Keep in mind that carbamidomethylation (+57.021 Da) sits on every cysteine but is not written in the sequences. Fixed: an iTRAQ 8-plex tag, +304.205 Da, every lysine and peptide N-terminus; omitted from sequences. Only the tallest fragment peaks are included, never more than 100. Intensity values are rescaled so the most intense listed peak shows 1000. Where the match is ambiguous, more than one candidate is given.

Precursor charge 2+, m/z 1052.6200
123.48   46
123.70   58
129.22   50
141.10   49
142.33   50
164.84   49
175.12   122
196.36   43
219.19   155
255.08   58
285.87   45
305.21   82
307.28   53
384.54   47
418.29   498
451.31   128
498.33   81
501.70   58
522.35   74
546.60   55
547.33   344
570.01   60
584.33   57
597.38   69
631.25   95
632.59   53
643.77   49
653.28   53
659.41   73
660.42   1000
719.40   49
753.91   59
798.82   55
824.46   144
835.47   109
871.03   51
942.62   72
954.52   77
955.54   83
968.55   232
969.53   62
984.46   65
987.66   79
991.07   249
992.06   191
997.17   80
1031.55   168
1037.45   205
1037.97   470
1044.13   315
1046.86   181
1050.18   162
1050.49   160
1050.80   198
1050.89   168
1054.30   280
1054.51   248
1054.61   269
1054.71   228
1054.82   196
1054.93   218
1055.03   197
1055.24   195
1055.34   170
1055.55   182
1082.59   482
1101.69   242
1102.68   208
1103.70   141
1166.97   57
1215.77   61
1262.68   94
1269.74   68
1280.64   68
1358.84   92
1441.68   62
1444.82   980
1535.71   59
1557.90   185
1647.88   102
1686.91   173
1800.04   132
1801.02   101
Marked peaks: {"175.12": "y1", "498.33": "y4", "835.47": "y7", "1444.82": "y13", "1557.90": "y14", "1686.91": "y15", "418.29": "b1", "547.33": "b2", "660.42": "b3", "1269.74": "b9", "1800.04": "b14-NH3", "1044.13": "prec-NH3^2"}
Candidates: {"LELPALTQVYSSPLLR": 0.90}
Modified residues: only the fixed ones
Formula: C90[13C]7H162N23[15N]O27
Theoretical neutral mass: 2103.2246 Da
Mass error: +0.4 ppm
Share of listed intensity explained: 31%
Observed mass: 2103.225 Da

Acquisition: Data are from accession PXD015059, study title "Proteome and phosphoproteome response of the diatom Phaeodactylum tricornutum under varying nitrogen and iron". This sample is of Phaeodactylum tricornutum origin. Experimental condition: material: cells. The proteins were cleaved with trypsin. Instrument for these spectra: LTQ Orbitrap Velos.